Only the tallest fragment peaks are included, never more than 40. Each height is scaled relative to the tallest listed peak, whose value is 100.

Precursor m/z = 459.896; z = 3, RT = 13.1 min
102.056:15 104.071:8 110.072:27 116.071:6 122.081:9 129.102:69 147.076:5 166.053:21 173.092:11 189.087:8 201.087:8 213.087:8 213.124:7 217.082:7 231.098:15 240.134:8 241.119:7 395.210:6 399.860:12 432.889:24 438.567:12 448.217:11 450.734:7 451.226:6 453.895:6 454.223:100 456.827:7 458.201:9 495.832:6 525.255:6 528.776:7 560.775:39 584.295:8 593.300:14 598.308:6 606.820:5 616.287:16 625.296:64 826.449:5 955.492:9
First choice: KEAENIRNKEM(ox)
Assignment confidence: 0.99
PTMs: oxidation on M11 | Chemical formula: C55H96N18O21S | Monoisotopic mass: 1376.6718 Da | Cleavages seen: 5 of 10 | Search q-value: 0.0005 | Protein match: Kinesin-like protein KIF20B (KIF20B, Q96Q89) | Protein positions: 1474-1484 | Species: Homo sapiens
Peak annotations:
parent-NH3 3+: 454.223
y10 2+: 625.296
y9 2+: 560.775
y1: 166.053
y10-H2O 2+: 616.287
imm. E: 102.056
y2-CH4SO: 231.098
y10-CH4SO 2+: 593.300
parent-CH4SO 3+: 438.567
int(EA-CO): 173.092
b8: 955.492
int(EA): 201.087
b2-H2O: 240.134
y9-CH4SO 2+: 528.776
b2-NH3: 241.119
parent-H2O 3+: 453.895
b10-NH3 2+: 598.308
y8 2+: 525.255
b10 2+: 606.820

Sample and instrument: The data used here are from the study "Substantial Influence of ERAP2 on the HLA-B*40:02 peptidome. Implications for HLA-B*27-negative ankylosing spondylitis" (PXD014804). The sample is from Homo sapiens. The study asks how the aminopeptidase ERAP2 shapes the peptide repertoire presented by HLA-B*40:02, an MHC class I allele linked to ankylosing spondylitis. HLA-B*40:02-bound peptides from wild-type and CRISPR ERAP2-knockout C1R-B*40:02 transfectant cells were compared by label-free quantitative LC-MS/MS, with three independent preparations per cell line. Sample conditions: strain: HMy2.C1R transfected with HLA-B*40:02; material: B lymphoblastoid cells; extract: HLA class I-bound peptides (W6/32 immunoaffinity, acid elution). The peptides were analyzed without enzymatic digestion. Fragmentation by HCD; spectra measured on Q Exactive.